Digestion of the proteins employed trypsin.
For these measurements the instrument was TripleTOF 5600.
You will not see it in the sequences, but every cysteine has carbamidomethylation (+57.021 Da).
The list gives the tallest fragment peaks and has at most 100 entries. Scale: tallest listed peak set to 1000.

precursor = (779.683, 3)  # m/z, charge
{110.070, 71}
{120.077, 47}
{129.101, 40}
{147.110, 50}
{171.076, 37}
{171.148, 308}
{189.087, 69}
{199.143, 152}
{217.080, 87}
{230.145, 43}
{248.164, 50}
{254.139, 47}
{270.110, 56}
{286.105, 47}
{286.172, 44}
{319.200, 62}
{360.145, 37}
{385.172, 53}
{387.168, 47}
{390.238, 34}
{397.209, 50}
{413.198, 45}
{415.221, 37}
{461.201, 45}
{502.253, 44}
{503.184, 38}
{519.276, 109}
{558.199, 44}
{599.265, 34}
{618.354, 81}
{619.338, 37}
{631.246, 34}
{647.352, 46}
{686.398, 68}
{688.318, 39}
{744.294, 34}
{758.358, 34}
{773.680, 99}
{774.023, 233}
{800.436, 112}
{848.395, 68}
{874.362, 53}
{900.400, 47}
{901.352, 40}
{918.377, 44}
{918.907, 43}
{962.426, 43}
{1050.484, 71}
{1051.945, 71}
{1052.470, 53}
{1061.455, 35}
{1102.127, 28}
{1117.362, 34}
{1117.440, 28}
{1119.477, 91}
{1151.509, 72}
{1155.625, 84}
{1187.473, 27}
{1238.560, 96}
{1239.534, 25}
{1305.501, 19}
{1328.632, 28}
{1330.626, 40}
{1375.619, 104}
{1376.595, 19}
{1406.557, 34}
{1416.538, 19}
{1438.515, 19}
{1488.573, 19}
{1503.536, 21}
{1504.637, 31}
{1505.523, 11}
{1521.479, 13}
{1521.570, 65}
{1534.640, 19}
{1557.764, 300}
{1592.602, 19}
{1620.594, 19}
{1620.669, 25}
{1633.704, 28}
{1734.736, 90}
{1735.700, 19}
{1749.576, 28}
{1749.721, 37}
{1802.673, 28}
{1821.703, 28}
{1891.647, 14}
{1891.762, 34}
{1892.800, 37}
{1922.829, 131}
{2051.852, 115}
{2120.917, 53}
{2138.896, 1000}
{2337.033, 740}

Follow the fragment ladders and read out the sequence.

The neutral mass of the precursor (m/z 779.683, 3+) is 2336.027 Da.

y series, read from the C-terminus, starting from water plus a proton (19.018):
y1 147.110: +128.092 = K
y2 248.164: +101.054 = T
y3 319.200: +71.036 = A
y4 390.238: +71.038 = A
y5 519.276: +129.038 = E
y6 618.354: +99.078 = V
y8 848.395: +230.041 = a gap consistent with D + D
y? 1050.484: +202.089 = possibly A + M, or T + T
y? 1238.560: +188.076 = possibly G + M, or S + T
y? 1375.619: +137.059 = H
y? 1633.704: +258.085 = a gap consistent with E + E
y? 1734.736: +101.032 = T
y? 1922.829: +188.093 = possibly S + T
y? 2051.852: +129.023 = E
y? 2138.896: +87.044 = S
Delta mass, final y ion to intact peptide (MH+): 198.14 = a gap consistent with V + V

Beginning at a proton (1.007), read the b ions from the N-terminus:
b2 199.143: +198.136 = a gap consistent with V + V
b3 286.172: +87.029 = S
b4 415.221: +129.049 = E
b5 502.253: +87.032 = S
b? 962.426: +460.173 = an open gap

The complement of y 1734.736 lies 101.05 from b 502.253: T

Reading, N- to C-terminus: (198.136 Da)SESTT(258.085 Da)H(188.076 Da)(202.089 Da)(230.041 Da)VEAATK (unresolved stretches are given as masses).

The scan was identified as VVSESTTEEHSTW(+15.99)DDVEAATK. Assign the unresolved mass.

- VV: calculated 198.137, observed 198.136
- EE: calculated 258.085, observed 258.085
- ST: calculated 188.080, observed 188.076
- W(+15.99): calculated 202.074, observed 202.089
- DD: calculated 230.054, observed 230.041
Peptide mass: 2336.029 Da (calculated).

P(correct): 90%
Marked peaks:
immonium H	110.070
y1-H2O	129.101
y1	147.110
internal ST-H2O	171.076
a2	171.148
internal ST	189.087
b2	199.143
internal SE	217.080
y2	248.164
b3	286.172
y3	319.200
y4	390.238
b4-H2O	397.209
b4	415.221
b5	502.253
y5	519.276
y6	618.354
y12++	688.318
parent-H2O+++	773.680
parent-NH3+++	774.023
y8	848.395
b9	962.426
y9	1050.484
y19-NH3++	1061.455
y20++	1119.477
y10	1151.509
y11	1238.560
y12	1375.619
y13	1504.637
y14	1633.704
y15	1734.736
y17	1922.829
y18	2051.852
y19-H2O	2120.917
y19	2138.896
parent	2337.033